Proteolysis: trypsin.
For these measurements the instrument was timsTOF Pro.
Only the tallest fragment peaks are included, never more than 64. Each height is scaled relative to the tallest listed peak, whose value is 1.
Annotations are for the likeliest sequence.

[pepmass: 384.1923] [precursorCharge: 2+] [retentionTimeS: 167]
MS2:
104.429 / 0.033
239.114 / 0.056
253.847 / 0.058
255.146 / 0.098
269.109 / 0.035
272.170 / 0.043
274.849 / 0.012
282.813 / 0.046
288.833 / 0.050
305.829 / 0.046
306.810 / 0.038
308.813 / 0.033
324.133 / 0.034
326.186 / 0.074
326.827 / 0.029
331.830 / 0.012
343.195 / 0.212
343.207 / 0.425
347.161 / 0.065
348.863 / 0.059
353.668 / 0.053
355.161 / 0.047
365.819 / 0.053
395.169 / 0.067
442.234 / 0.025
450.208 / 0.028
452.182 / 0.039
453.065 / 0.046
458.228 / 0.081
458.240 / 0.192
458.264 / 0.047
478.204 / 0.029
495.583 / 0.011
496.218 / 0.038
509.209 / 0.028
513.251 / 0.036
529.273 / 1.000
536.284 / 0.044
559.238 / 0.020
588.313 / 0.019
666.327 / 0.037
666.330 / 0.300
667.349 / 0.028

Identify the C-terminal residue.
Arginine, written R.

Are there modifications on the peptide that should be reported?
The answer is no.

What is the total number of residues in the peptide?
Peptide length = 7 residues.

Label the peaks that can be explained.
* 239.11 = b2
* 255.15 = y2-NH3
* 272.17 = y2
* 324.13 = int(HAD)
* 326.19 = y3-NH3
* 343.21 = y3
* 355.16 = int(ADAP)
* 395.17 = int(HADA)
* 458.24 = y4
* 478.20 = b5-H2O
* 496.22 = b5
* 529.27 = y5
* 666.33 = y6

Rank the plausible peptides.
* THADAPR: secure

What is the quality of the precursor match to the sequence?
The m/z should be 384.1934 in theory, so the error is -2.8 ppm.